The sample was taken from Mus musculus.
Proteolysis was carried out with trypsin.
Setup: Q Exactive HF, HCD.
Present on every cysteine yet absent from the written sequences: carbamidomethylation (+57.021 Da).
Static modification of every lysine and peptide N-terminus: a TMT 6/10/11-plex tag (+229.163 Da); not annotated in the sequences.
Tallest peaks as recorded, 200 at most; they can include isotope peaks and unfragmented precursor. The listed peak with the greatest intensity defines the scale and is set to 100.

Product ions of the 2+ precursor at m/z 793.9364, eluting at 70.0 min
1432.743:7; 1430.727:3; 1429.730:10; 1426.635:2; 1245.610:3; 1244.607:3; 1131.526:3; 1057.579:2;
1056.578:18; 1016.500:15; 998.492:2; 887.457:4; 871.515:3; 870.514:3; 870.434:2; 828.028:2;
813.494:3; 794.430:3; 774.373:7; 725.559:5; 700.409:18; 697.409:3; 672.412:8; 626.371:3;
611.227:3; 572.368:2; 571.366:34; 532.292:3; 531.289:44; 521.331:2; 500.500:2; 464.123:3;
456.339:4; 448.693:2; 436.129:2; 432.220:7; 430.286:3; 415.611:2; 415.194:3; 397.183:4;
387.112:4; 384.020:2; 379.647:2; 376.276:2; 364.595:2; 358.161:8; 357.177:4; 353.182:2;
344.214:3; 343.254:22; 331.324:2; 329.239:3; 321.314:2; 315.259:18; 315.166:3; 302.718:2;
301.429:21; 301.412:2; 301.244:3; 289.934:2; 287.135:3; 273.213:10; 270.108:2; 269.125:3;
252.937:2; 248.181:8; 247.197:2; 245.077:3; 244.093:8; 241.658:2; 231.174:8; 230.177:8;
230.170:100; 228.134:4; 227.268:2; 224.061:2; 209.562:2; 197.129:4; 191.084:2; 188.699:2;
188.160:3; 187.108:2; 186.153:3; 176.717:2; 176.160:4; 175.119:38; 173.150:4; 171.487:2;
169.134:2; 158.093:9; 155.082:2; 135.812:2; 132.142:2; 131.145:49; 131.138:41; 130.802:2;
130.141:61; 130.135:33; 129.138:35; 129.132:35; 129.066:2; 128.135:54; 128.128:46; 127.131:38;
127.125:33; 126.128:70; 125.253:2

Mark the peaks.
tag reporter at 126.128, tag reporter at 127.125, tag reporter at 127.131, tag reporter at 128.128, tag reporter at 128.135, int. GA at 129.066, tag reporter at 129.132, tag reporter at 129.138, tag reporter at 130.135, tag reporter at 130.141, tag reporter at 131.138, tag reporter at 131.145, tag reporter M+1 at 132.142, y1-NH3+ at 158.093, y1+ at 175.119, int. VQ at 228.134, tag ion at 230.170, tag ion M+1 at 231.174, int. GAD at 244.093, int. DE at 245.077, y2-NH3+ at 287.135, a1+ at 315.259, b1+ at 343.254, int. VQE at 357.177, int. LDE at 358.161, y3-NH3+ at 415.194, y3+ at 432.220, b2+ at 456.339, y4+ at 531.289, y4+ M+1 at 532.292, b3+ at 571.366, b3+ M+1 at 572.368, a4+ at 672.412, b4+ at 700.409, y7+ at 774.373, b5+ at 813.494, y8-NH3+ at 870.434, b6+ at 870.514, b6+ M+1 at 871.515, y8+ at 887.457, y9-H2O+ at 998.492, y9+ at 1016.500, b8+ at 1056.578, b8+ M+1 at 1057.579, y10+ at 1131.526, y11+ at 1244.607, y11+ M+1 at 1245.610

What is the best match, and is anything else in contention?
ILDEIGADVQER
Assignment confidence: firm, 99%